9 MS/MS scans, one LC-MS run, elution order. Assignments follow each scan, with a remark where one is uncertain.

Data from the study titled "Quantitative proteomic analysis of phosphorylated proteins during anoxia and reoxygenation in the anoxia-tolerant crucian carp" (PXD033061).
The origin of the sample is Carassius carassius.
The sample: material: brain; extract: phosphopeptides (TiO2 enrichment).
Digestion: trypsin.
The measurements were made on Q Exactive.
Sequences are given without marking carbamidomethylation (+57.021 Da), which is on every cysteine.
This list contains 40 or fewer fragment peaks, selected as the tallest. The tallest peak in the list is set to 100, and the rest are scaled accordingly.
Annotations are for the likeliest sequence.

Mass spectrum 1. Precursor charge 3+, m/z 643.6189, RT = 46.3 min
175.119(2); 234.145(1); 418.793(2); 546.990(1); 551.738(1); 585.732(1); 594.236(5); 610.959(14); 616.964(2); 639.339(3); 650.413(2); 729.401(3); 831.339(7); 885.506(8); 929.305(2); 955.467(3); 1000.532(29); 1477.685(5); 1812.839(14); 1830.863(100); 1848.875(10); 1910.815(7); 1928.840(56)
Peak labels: 1928.840 precursor; 1000.532 y8; 610.959 precursor-98^3; 885.506 y7; 831.339 b8-98; 1477.685 y13; 729.401 y6; 175.119 y1; 551.738 b10-98^2
Leading candidate: RQS[Phospho]SGSMDDRPSLWAR
Estimated confidence: possible
Not ruled out: RQSSGS[Phospho]MDDRPSLWAR [unlikely]; RQSS[Phospho]GSMDDRPSLWAR [unlikely]
Same sequence; the site is what is uncertain.

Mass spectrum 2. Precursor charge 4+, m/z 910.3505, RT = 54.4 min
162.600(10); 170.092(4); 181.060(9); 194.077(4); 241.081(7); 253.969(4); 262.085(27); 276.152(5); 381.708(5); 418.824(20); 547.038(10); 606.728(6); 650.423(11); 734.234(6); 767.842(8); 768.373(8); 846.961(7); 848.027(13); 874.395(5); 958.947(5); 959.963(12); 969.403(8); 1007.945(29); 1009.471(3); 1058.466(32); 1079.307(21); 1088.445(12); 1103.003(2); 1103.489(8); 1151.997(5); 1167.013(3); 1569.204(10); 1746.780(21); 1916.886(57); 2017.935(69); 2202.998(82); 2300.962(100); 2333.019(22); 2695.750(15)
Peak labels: 2017.935 y17-98; 1916.886 y16-98; 1058.466 y17^2; 1007.945 y16^2; 262.085 b2; 2333.019 y20-98; 1079.307 b10; 1746.780 y14-98; 767.842 y12^2; 734.234 b7; 276.152 y2; 958.947 y16-98^2; 1009.471 y17-98^2; 1167.013 y20-98^2
Leading candidate: NM[Oxidation]QGGDDDDDEEGETGLT[Phospho]EEEKEEEEKEVEK
Estimated confidence: probable
Mods: oxidation on M2 and phosphorylation on T18

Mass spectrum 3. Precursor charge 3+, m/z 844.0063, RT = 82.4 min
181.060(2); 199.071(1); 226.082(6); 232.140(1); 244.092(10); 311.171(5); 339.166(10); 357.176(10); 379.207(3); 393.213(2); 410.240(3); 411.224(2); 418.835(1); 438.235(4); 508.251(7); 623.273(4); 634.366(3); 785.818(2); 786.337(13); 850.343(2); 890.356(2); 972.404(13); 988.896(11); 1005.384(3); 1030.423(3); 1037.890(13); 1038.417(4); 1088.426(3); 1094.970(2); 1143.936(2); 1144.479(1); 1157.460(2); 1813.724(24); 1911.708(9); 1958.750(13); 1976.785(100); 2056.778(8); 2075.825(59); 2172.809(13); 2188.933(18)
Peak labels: 1976.785 y16-98; 1813.724 y15-98; 2188.933 y18-98; 972.404 y8; 786.337 y6; 1037.890 y16^2; 988.896 y16-98^2; 244.092 b2; 357.176 b3; 339.166 b3-18; 1911.708 y15; 508.251 y4; 226.082 b2-18; 623.273 y5; 438.235 b4-18; 379.207 y3; 785.818 y13-98^2; 850.343 y14-98^2; 1094.970 y18-98^2; 232.140 y2
Leading candidate: ENLVYNEREES[Phospho]DGEYDEFGR
Estimated confidence: confident
Mods: phosphorylation on S11

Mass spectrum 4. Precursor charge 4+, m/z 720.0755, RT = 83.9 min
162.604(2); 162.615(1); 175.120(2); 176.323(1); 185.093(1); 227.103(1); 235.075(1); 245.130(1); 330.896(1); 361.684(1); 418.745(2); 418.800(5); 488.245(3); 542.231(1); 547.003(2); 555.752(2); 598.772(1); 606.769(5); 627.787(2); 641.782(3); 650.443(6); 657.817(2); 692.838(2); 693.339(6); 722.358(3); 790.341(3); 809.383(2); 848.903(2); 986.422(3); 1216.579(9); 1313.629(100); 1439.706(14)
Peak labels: 1313.629 y11; 1216.579 y10; 722.358 y6; 986.422 b8-98; 641.782 b11-98^2; 488.245 y4; 809.383 y7; 175.120 y1; 692.838 y12^2; 245.130 internal-PF; 542.231 b9-98^2; 185.093 internal-SP; 361.684 y6^2
Leading candidate: YSQHLCQS[Phospho]PQALAPPFYSPHPTDR
Estimated confidence: likely
Not ruled out: YS[Phospho]QHLCQSPQALAPPFYSPHPTDR [unlikely]
Same sequence; the site is what is uncertain.

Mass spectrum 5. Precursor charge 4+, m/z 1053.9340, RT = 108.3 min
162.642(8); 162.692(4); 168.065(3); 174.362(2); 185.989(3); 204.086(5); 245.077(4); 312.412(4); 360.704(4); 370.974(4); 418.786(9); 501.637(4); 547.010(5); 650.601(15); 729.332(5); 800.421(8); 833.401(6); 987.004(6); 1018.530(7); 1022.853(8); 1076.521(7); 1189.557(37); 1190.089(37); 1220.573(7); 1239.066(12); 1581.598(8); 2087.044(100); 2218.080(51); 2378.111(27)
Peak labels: 2087.044 y19; 2218.080 y20; 1189.557 y21^2; 2378.111 y21; 987.004 y17^2; 245.077 internal-DE
Leading candidate: FS[Phospho]DEDESTEEDEGDAVCMGGAGSRPLSVEPWKYEEPK
Estimated confidence: unlikely
Not ruled out: FSDEDES[Phospho]TEEDEGDAVCMGGAGSRPLSVEPWKYEEPK [unlikely]; FSDEDEST[Phospho]EEDEGDAVCMGGAGSRPLSVEPWKYEEPK [unlikely]
Same sequence; the site is what is uncertain.

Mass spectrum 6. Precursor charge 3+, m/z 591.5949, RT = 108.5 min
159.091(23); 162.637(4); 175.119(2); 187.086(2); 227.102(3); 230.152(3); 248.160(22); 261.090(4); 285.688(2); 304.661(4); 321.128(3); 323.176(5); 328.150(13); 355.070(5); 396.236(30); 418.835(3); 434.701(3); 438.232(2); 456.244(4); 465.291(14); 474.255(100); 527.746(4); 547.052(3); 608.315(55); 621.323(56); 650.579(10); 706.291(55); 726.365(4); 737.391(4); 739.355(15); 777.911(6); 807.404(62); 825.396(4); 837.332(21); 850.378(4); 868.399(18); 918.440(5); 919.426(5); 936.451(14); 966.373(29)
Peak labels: 474.255 y4; 807.404 y6; 621.323 y5; 608.315 b6-98; 706.291 b6; 396.236 b4-98; 966.373 b8; 159.091 Imm-W; 248.160 y2; 837.332 b7; 868.399 b8-98; 739.355 b7-98; 936.451 y7; 328.150 internal-PET; 918.440 y7-18; 919.426 y7-17; 527.746 b9-98^2; 304.661 b6-98^2; 456.244 y4-18; 261.090 internal-ME; 227.102 internal-PE; 230.152 y2-18; 434.701 b8-98^2
Leading candidate: RLGS[Phospho]PDMEWFPETK
Estimated confidence: confident
Mods: phosphorylation on S4

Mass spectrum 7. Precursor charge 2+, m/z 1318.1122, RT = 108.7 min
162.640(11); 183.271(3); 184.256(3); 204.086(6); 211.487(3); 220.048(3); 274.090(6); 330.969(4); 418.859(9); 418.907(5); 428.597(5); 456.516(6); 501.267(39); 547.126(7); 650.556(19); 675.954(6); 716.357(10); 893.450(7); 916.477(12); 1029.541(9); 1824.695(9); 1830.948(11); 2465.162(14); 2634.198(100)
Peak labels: 501.267 y4; 916.477 y8; 716.357 y6; 1029.541 y9
Leading candidate: LPS[Phospho]PSQDGQAEVSETISLSQPQEK
Estimated confidence: unlikely
Not ruled out: LPSPSQDGQAEVS[Phospho]ETISLSQPQEK [unlikely]; LPSPSQDGQAEVSET[Phospho]ISLSQPQEK [unlikely]; LPSPS[Phospho]QDGQAEVSETISLSQPQEK [unlikely]
Same sequence; the site is what is uncertain.

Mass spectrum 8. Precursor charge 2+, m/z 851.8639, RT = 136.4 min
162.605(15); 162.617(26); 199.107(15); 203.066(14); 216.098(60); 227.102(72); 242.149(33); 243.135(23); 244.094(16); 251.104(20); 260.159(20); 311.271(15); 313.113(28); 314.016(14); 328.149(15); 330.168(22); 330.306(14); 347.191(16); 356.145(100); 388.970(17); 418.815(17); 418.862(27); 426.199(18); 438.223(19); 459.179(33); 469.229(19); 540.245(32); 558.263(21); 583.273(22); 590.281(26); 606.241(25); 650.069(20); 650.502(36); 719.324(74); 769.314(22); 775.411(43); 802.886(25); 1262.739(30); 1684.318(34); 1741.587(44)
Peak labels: 356.145 internal-PEE; 719.324 b6; 242.149 y2-18; 459.179 b4-18; 590.281 y6; 802.886 precursor-98^2; 606.241 b5; 243.135 y2-17; 583.273 internal-PEELN; 330.168 y3-17; 260.159 y2; 251.104 b2; 469.229 internal-PEEL; 347.191 y3; 244.094 internal-GAD
Leading candidate: YSPEELNS[Phospho]LGADSQL
Estimated confidence: probable
Mods: phosphorylation on S8

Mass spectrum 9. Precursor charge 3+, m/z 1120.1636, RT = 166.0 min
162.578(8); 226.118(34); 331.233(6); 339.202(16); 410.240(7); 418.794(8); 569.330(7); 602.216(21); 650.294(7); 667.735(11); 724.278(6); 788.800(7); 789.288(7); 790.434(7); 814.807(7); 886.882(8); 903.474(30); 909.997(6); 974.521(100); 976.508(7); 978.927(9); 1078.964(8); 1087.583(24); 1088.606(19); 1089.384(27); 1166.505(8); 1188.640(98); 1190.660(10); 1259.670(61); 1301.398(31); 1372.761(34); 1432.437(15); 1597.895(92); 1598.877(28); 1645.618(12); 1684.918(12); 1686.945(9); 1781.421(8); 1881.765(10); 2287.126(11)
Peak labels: 974.521 y10; 1188.640 y12; 1597.895 y16; 1259.670 y13; 226.118 internal-PQ; 1372.761 y14; 1301.398 b11; 903.474 y9; 1089.384 b10-98; 1087.583 y11; 602.216 b11-98^2; 339.202 internal-PQL; 1432.437 b12; 1684.918 y17; 667.735 b12-98^2; 788.800 b14-98^2; 410.240 internal-PQLA; 790.434 y16-18^2; 331.233 y3; 724.278 b13-98^2
Leading candidate: HS[Phospho]HM[Oxidation]SSSGS[Phospho]INMLESPQLATLADDVTAALAK
Estimated confidence: unlikely
Not ruled out: HSHM[Oxidation]S[Phospho]SSGS[Phospho]INMLESPQLATLADDVTAALAK [unlikely]; HS[Phospho]HM[Oxidation]S[Phospho]SSGSINMLESPQLATLADDVTAALAK [unlikely]; HS[Phospho]HM[Oxidation]SS[Phospho]SGSINMLESPQLATLADDVTAALAK [unlikely]
Same sequence; the site is what is uncertain.